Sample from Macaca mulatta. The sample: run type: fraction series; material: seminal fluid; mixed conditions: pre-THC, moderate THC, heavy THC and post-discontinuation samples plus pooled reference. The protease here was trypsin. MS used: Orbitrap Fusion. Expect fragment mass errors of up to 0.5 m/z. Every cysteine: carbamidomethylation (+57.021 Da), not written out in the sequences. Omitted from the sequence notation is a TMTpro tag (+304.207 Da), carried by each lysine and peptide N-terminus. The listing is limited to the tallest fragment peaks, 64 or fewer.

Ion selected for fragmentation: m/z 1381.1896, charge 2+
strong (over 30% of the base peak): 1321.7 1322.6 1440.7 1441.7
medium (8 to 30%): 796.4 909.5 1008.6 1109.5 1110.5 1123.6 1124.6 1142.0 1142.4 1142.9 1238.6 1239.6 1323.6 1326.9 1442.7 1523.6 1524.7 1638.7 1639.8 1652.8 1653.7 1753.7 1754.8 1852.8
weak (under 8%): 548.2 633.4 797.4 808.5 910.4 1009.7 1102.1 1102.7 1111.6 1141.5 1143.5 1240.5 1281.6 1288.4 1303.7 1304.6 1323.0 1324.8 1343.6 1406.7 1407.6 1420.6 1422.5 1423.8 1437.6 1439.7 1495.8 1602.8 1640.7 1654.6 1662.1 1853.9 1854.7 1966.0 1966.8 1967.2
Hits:
1) LSGAYLVDDSDPDTSLFINVCR (near certain, 99%)
Modifications: only the fixed ones; Formula: C114[13C]7H190N28[15N]2O41S; Calculated mass: 2760.3601 Da; Precursor error: +1.6 ppm; Explained intensity: 75%; Source protein: Cation-independent mannose-6-phosphate receptor (IGF2R, F6RDI1)
Assigned peaks:
y(4) 548.2
y(6) 808.5
y(9) 1109.5
y(11) 1321.7
y(13) 1523.6
y(14) 1638.7
y(15) 1753.7
y(16) 1852.8
y(17) 1966.0
b(4) 633.4
b(5) 796.4
b(6) 909.5
b(8) 1123.6
b(9) 1238.6
b(11) 1440.7
b(13) 1652.8
y(11)-H2O 1303.7
y(11)-NH3 1304.6
b(7) or y(8) 1008.6
b(5) M+1 797.4
b(6) M+1 910.4
b(8) M+1 1124.6
b(9) M+1 1239.6
y(11) M+1 1322.6
b(11) M+1 1441.7
y(13) M+1 1524.7
y(14) M+1 1639.8
b(13) M+1 1653.7
y(15) M+1 1754.8
y(16) M+1 1853.9
y(17) M+1 1966.8